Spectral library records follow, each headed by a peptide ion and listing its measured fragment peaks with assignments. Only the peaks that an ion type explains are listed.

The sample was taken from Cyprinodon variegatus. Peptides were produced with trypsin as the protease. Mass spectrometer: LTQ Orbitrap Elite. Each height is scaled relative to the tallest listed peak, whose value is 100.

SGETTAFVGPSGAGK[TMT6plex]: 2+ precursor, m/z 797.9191
102.055 = 7 E immonium; 120.081 = 13 F immonium;
145.061 = 9 b2; 230.170 = 33 cleaved tag;
242.114 = 6 internal-GPS; 246.109 = 5 a3;
256.093 = 3 b3-H2O; 270.109 = 6 internal-GET-H2O;
274.103 = 18 b3; 288.119 = 4 internal-GET;
299.134 = 3 internal-GPSG; 320.162 = 3 internal-TAF;
357.140 = 10 b4-H2O; 375.152 = 7 b4;
376.276 = 16 y1; 433.297 = 31 y2;
458.188 = 9 b5-H2O; 476.200 = 4 b5;
504.333 = 9 y3; 529.225 = 13 b6-H2O;
547.239 = 3 b6; 561.356 = 27 y4;
648.386 = 23 y5; 745.440 = 57 y6;
784.446 = 4 y7-H2O; 802.462 = 100 y7;
901.534 = 17 y8; 1048.598 = 9 y9
Estimated confidence: firm, 99%

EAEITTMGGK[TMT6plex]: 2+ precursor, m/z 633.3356
102.055 = 33 a1; 104.053 = 4 M immonium;
173.092 = 44 a2; 183.076 = 38 b2-H2O;
201.087 = 74 b2; 230.170 = 70 cleaved tag;
302.135 = 11 a3; 312.119 = 29 b3-H2O;
330.130 = 42 b3; 376.276 = 21 y1;
415.220 = 3 a4; 433.297 = 22 y2;
443.214 = 3 b4; 490.319 = 100 y3;
621.359 = 55 y4; 722.406 = 44 y5;
823.455 = 51 y6; 936.539 = 5 y7
Estimated confidence: firm, 99%

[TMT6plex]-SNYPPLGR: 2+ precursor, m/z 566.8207
112.087 = 6 R-NH3 immonium; 136.076 = 33 Y immonium;
157.109 = 2 y1-H2O; 158.092 = 13 y1-NH3;
175.119 = 40 y1; 215.114 = 6 y2-NH3;
230.170 = 39 cleaved tag; 232.141 = 8 y2;
268.165 = 4 internal-PLG; 289.207 = 7 a1;
308.197 = 10 internal-PPL; 317.202 = 18 b1;
328.198 = 3 y3-NH3; 345.224 = 3 y3;
365.219 = 5 internal-PPLG; 403.250 = 13 a2;
413.236 = 3 b2-H2O; 425.251 = 15 y4-NH3;
431.245 = 75 b2; 442.277 = 13 y4;
522.304 = 49 y5-NH3; 539.330 = 42 y5;
577.282 = 2 b3-NH3; 594.308 = 100 b3;
685.364 = 2 y6-NH3; 691.360 = 6 b4;
702.393 = 10 y6; 799.407 = 4 y7-NH3;
816.437 = 8 y7
Estimated confidence: firm, 99%

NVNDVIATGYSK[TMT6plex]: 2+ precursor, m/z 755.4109
136.076 = 6 Y immonium; 186.124 = 84 a2;
197.092 = 4 b2-NH3; 214.119 = 51 b2;
230.170 = 100 cleaved tag; 311.135 = 8 b3-NH3;
328.162 = 6 b3; 328.186 = 2 internal-DVI;
329.146 = 41 internal-VND; 376.276 = 19 y1;
393.177 = 5 internal-ATGY; 425.177 = 2 b4-H2O;
426.162 = 13 b4-NH3; 428.214 = 2 internal-VNDV;
442.229 = 2 internal-NDVI; 443.188 = 34 b4;
463.308 = 29 y2; 514.263 = 3 a5;
525.229 = 2 b5-NH3; 542.257 = 3 b5;
626.371 = 13 y3; 683.392 = 33 y4;
766.427 = 2 y5-H2O; 784.440 = 32 y5;
837.463 = 4 y6-H2O; 855.476 = 48 y6;
950.543 = 4 y7-H2O; 968.559 = 23 y7;
1067.623 = 5 y8; 1182.652 = 1 y9
Estimated confidence: firm, 99%

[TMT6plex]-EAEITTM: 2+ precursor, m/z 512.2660
102.054 = 5 E immonium; 104.053 = 4 M immonium;
150.058 = 17 y1; 175.107 = 2 internal-TT-CO;
185.092 = 5 internal-TT-H2O; 197.129 = 2 internal-IT-H2O;
201.087 = 1 internal-AE; 203.103 = 3 internal-TT;
215.139 = 1 internal-IT; 230.170 = 8 cleaved tag;
233.095 = 2 y2-H2O; 251.106 = 8 y2;
331.218 = 5 a1; 359.213 = 16 b1;
402.255 = 9 a2; 430.250 = 34 b2;
531.298 = 31 a3; 541.280 = 1 b3-H2O;
559.292 = 100 b3; 644.381 = 9 a4;
672.377 = 15 b4; 745.429 = 2 a5;
755.414 = 11 b5-H2O; 773.420 = 3 b5;
874.472 = 2 b6
Estimated confidence: firm, 99%

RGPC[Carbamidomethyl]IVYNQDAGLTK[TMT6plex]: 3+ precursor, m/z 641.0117
101.071 = 9 Q immonium; 136.076 = 79 Y immonium;
230.170 = 66 cleaved tag; 244.093 = 12 internal-DAG;
292.652 = 4 b5++; 315.112 = 4 internal-GPC[Carbamidomethyl];
315.213 = 4 y4-H2O++; 358.135 = 6 internal-NQD;
376.276 = 96 y1; 443.219 = 6 a4;
459.312 = 4 y2-H2O; 471.213 = 46 b4;
477.324 = 100 y2; 556.302 = 52 a5;
584.297 = 59 b5; 590.407 = 17 y3;
647.429 = 63 y4; 655.371 = 88 a6;
666.338 = 4 b6-NH3; 683.366 = 80 b6;
700.459 = 4 y5-H2O; 718.465 = 30 y5;
818.433 = 39 a7; 833.491 = 9 y6;
846.429 = 29 b7; 932.480 = 11 a8;
960.471 = 24 b8; 1060.533 = 4 a9;
1088.527 = 5 b9; 1186.525 = 5 b10-NH3;
1203.562 = 10 b10
Estimated confidence: firm, 99%